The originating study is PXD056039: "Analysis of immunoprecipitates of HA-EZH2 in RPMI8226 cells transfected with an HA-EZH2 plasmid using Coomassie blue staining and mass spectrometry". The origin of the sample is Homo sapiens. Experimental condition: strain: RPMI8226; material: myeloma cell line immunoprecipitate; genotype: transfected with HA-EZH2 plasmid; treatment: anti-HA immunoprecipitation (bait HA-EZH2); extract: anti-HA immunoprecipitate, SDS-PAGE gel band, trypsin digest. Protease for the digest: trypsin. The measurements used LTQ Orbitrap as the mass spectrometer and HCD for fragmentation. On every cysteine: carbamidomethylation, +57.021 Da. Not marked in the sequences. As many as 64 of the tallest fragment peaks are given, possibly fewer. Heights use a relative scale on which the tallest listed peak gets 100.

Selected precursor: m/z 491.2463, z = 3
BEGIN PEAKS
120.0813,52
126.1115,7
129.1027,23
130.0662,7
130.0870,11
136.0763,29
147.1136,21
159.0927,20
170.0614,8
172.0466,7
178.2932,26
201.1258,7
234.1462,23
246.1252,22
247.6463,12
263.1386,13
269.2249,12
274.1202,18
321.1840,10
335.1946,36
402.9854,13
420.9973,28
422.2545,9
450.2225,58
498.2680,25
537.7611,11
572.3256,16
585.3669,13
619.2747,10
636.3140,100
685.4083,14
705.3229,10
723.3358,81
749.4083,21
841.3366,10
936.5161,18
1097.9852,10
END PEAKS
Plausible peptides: {"KM[Oxidation]FVGGLSWDTSK": 0.99}
Molecular formula: C66H102N16O20S; Calculated mass: 1470.7177 Da; Error: -0.4 ppm; Matched intensity: 52%; Backbone bonds with an ion: 5 of 12; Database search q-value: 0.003; Protein match: Heterogeneous nuclear ribonucleoprotein A/B (HNRNPAB, Q99729); Position in protein: 70-82; Organism: Homo sapiens; Neutral mass: 1470.717 Da; Order not fixed by the main ion series: K1-L7, S8-W9
Fragment ions: 723.3358 = y6+, 450.2225 = y4+, 120.0813 = immonium F, 335.1946 = y3+, 129.1027 = y1-H2O+, 234.1462 = y2+, 246.1252 = int SW-CO, 749.4083 = b7+, 147.1136 = y1+, 274.1202 = int SW, 572.3256 = b6-CH4SO+, 685.4083 = b7-CH4SO+, 130.0870 = y1-NH3+, 619.2747 = y5-NH3+, 705.3229 = y6-H2O+, 201.1258 = int LS